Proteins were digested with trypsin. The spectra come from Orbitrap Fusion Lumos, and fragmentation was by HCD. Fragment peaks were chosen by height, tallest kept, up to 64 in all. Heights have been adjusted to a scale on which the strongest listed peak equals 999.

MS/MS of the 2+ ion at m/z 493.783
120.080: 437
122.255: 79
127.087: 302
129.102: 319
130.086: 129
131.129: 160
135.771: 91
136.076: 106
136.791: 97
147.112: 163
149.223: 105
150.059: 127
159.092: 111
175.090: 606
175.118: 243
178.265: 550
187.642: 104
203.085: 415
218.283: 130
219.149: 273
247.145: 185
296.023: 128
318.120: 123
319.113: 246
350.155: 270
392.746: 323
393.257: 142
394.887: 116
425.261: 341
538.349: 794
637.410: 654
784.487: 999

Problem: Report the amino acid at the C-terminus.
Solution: Arginine, R.

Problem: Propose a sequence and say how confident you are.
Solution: AMFVLLHR (high, 99%)

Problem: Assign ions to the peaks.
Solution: 120.080 = F immonium | 175.090 = a(2) | 175.118 = y(1) | 203.085 = b(2) | 219.149 = internal FV-CO | 247.145 = internal FV | 350.155 = b(3) | 392.746 = y(6)++ | 425.261 = y(3) | 538.349 = y(4) | 637.410 = y(5) | 784.487 = y(6)

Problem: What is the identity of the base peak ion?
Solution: m/z: 784.487 | Ion: y(6) | Description: the last 6 residues (FVLLHR), charge 1+